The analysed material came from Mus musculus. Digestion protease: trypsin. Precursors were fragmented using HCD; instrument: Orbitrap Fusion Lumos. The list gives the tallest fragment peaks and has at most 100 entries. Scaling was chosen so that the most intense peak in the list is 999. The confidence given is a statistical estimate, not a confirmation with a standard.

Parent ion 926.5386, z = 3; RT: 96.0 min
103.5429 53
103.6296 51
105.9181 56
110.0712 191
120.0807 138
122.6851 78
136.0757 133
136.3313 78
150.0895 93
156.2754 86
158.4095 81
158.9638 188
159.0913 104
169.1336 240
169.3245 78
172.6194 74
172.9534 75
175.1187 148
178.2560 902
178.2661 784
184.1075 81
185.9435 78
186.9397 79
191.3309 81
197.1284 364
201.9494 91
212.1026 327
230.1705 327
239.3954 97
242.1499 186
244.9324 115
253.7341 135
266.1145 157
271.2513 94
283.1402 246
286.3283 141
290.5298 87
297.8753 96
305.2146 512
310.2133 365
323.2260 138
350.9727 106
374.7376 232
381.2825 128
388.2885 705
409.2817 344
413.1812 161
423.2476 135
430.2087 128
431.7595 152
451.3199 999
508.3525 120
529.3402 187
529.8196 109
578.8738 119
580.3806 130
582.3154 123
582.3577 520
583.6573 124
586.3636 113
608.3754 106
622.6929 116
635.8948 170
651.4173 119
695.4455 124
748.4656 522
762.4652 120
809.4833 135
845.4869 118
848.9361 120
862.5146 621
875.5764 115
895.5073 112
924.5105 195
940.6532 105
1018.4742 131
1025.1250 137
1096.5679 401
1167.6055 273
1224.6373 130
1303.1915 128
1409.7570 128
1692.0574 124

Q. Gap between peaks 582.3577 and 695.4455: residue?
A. A gap of 113.0878 fits leucine or isoleucine (L/I), residue mass 113.0841.

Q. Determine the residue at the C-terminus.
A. It is lysine (K).

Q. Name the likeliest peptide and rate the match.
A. NPAFK[TMTpro]PVLVVIQAGDDNLMK[TMTpro]
Confidence: secure

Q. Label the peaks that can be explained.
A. 120.0807: imm(F), 184.1075: a2, 212.1026: b2, 266.1145: b3-NH3, 283.1402: b3, 305.2146: intact tag, 310.2133: internal PVL, 409.2817: internal PVLV, 413.1812: b4-NH3, 423.2476: b5-NH3++, 430.2087: b4, 431.7595: b5++, 451.3199: y1, 508.3525: internal PVLVV, 529.8196: b7++, 582.3577: y2, 586.3636: b8++, 635.8948: b9++, 651.4173: internal AFK[TMTpro], 695.4455: y3, 748.4656: internal PAFK[TMTpro], 809.4833: y4, 845.4869: b5-NH3, 862.5146: b5, 924.5105: y5, 1096.5679: y7, 1167.6055: y8

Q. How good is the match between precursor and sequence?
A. By calculation the m/z is 926.5342, which means an error of +4.8 ppm.

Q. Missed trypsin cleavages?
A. The peptide contains none.

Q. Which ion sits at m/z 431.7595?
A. m/z 431.7595 = b5++; the first 5 residues (NPAFK), charge 2+.